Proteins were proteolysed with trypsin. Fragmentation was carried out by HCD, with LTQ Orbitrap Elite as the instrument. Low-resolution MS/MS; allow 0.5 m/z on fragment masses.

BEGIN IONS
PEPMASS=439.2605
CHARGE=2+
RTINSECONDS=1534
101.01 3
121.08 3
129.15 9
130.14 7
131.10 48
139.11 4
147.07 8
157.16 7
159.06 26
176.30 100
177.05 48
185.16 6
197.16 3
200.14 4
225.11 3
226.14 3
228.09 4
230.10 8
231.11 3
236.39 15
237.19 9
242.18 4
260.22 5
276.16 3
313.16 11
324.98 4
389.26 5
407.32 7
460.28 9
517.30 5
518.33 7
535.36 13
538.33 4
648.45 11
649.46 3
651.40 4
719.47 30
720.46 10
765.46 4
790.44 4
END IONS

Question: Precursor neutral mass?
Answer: It comes to 876.506 Da, via (m/z − 1.00728) × 2.

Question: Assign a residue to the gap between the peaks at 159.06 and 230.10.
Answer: Subtraction gives 71.04, which matches the residue mass of alanine (A) (71.04).

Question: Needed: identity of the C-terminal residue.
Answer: Lysine, symbol K.

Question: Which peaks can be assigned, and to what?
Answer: y1 +K (147.07); y2 +I (260.22); y3 +F (407.32); y4 +Q (535.36); y5 +I (648.45); y6 +A (719.47); y7 +A (790.44); b2 +SA (159.06); b3 +A (230.10); y1-H2O (129.15); y2-H2O (242.18); y3-H2O (389.26); y4-H2O (517.30); y4-NH3 (518.33); a2 (131.10); y5 isotope (649.46); y6 isotope (720.46)

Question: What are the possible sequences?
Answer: SAAIQFIK
Probability correct: 0.99

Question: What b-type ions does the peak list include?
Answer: b2 and b3.

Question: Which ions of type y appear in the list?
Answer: y1, y2, y3, y4, y5, y6 and y7.

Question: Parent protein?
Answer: Uracil phosphoribosyltransferase (upp, B8I567, Ruminiclostridium cellulolyticum), residues 141 to 148.

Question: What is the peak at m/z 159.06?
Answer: That peak, m/z 159.06, is b2: the first 2 residues (SA), charge 1+.